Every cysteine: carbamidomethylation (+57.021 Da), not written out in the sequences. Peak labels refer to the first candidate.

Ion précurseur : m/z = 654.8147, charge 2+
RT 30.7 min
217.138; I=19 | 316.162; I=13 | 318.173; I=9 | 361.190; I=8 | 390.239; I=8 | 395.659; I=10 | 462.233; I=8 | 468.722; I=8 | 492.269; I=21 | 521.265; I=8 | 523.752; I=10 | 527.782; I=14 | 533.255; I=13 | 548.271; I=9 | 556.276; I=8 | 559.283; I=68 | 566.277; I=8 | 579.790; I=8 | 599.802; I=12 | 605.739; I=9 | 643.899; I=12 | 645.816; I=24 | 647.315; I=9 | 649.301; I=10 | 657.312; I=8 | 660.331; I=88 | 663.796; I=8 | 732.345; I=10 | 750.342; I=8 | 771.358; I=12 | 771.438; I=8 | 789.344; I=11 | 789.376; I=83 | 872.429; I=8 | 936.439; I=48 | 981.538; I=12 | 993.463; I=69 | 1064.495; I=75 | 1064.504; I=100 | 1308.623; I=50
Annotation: y3 +EGR = 361.190; y4 +T = 462.233; y5 +P = 559.283; y6 +T = 660.331; y7 +E = 789.376; y8 +F = 936.439; y8^2+ = 468.722; y9 +G = 993.463; y10 +A = 1064.504; b6 = 649.301; b7 +T = 750.342; y7-H2O = 771.358; y10-H2O^2+ = 523.752; b7-H2O = 732.345; a2 = 217.138; precursor-H2O^2+ = 645.816; precursor = 1308.623
What it could be:
1) MLAGFETPTEGR (prob. 99%)
Modifications: none; Calculated mass: 1307.6180 Da; Error: -2.4 ppm; Intensity explained: 67%; Precursor neutral mass: 1307.615 Da

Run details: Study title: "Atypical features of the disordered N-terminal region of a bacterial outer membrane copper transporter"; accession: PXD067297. The sample material stems from Caulobacter vibrioides NA1000. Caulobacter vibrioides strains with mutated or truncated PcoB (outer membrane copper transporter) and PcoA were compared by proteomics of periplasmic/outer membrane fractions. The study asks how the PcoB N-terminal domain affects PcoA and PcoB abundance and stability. Recorded for this sample: strain: NA1000; medium: PYE. Digestion was done with trypsin. The instrument used was timsTOF Pro.